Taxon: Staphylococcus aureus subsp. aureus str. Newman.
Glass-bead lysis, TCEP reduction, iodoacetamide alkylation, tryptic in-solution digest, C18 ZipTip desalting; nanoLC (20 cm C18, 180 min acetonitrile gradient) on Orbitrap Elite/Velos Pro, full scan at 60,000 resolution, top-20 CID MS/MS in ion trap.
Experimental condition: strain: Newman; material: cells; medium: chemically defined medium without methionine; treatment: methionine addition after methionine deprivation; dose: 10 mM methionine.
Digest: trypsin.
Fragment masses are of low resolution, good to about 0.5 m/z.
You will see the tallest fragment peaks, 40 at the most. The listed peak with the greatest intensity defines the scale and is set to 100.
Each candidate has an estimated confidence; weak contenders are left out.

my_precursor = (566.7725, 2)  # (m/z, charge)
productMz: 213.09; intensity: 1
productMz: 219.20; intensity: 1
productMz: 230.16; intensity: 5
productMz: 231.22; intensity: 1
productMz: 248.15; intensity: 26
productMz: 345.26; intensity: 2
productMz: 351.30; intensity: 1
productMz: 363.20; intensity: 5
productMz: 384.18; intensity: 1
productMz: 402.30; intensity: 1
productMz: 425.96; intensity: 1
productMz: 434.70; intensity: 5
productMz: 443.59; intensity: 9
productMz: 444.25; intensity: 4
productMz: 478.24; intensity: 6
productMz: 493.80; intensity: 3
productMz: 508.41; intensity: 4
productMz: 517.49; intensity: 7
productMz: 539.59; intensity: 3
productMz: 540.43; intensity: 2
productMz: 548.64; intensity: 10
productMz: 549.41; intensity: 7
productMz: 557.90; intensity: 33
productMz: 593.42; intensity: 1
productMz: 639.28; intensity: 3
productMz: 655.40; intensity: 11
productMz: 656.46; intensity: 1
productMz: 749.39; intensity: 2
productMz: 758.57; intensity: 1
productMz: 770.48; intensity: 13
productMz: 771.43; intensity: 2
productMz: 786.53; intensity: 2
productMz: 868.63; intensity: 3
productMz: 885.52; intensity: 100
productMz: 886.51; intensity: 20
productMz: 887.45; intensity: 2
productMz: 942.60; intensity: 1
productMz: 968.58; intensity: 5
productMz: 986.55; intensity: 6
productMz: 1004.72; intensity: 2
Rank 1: VFHRDDDTK, probability 0.99
PTMs: none; Precursor error: -0.4 ppm; Matched intensity: 82%; Bonds covered: 8 of 8; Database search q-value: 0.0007; Order not fixed by the main ion series: none
Peak labels: 248.15 [y2]; 363.20 [y3]; 478.24 [y4]; 749.39 [y6]; 886.51 [y7]; 517.49 [y8 2+]; 540.43 [b4]; 655.40 [b5]; 770.48 [b6]; 885.52 [b7]; 986.55 [b8]; 493.80 [b8 2+]; 508.41 [y8-H2O 2+]; 968.58 [b8-H2O]; 219.20 [a2]; 443.59 [b7 2+ or y7 2+]; 557.90 [precursor-H2O 2+]; 656.46 [b5 isotope]; 771.43 [b6 isotope]; 887.45 [y7 isotope]